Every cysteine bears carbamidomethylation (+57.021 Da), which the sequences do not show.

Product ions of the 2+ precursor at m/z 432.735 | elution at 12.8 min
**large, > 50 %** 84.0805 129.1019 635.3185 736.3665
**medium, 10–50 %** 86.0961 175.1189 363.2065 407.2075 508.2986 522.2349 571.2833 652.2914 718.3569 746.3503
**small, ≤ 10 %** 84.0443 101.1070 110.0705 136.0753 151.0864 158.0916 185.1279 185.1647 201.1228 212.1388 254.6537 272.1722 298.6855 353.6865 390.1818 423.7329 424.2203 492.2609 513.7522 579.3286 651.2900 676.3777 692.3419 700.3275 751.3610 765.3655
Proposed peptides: {"KTLDTMR": "99%"}
Modified residues: none
Molecular formula: C35H65N11O12S
Theoretical neutral mass: 863.4535 Da
Bond coverage: 5 of 6
Source protein: Heat shock protein 90, putative (TGME49_244560, A0A125YHZ8)
Residues: 483-489
Observed mass: 863.455 Da
Order not fixed by the main ion series: T5-M6
Labelled peaks:
84.0805 → immonium K-NH3
86.0961 → immonium L/I
101.1070 → a1
158.0916 → y1-NH3
175.1189 → y1
212.1388 → b2-H2O
390.1818 → y3-NH3
407.2075 → y3
423.7329 → p-H2O 2+
424.2203 → p-NH3 2+
522.2349 → y4
635.3185 → y5
718.3569 → y6-H2O
736.3665 → y6

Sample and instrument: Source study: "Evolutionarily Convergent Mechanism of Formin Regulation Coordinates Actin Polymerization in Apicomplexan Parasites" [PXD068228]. The sample is from Toxoplasma gondii ME49. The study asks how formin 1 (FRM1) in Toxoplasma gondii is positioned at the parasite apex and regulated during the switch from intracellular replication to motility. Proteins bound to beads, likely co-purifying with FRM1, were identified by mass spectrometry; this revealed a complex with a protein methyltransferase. The sample: strain: ME49; extract: in-gel tryptic digest. The protease used was trypsin. Measurements were performed with Orbitrap Eclipse as the instrument.